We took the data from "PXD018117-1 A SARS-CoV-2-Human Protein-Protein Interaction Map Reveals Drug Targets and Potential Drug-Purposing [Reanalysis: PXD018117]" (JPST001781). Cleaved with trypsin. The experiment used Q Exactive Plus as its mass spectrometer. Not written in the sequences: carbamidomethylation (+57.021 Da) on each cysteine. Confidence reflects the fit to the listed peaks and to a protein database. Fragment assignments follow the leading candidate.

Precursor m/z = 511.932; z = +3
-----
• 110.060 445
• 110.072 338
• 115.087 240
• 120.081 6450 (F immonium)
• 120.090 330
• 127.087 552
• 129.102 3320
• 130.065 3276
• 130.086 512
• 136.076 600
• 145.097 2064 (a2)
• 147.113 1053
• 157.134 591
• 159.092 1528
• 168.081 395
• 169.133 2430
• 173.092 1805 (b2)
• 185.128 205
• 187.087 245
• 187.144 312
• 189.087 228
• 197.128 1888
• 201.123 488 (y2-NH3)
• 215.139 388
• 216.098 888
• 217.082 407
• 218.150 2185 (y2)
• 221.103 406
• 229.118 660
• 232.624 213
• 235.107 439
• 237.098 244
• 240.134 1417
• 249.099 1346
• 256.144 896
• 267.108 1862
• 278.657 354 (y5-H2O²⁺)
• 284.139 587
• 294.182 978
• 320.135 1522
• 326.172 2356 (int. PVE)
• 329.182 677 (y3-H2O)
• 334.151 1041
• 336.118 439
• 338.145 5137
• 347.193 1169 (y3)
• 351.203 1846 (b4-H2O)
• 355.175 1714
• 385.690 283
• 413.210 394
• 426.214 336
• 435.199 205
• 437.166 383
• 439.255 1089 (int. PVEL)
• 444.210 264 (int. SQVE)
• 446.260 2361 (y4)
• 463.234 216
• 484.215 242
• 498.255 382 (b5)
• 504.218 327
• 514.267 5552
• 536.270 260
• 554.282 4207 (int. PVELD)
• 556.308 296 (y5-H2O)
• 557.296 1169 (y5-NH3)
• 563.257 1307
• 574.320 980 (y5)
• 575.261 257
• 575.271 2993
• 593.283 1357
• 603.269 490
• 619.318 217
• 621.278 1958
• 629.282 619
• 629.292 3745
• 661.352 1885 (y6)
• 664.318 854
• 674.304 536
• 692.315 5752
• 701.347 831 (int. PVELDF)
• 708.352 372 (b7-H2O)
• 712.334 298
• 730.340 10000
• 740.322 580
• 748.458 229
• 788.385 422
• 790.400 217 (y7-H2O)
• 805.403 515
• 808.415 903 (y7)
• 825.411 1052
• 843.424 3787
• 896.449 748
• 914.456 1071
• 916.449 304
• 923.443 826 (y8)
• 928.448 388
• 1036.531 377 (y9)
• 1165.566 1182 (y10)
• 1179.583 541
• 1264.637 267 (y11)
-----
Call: ATPVELDFSQVEKA 0.99
Mods: none
Chemical formula: C68H108N16O24
Calculated mass: 1532.7722 Da
Share of listed intensity explained: 30%
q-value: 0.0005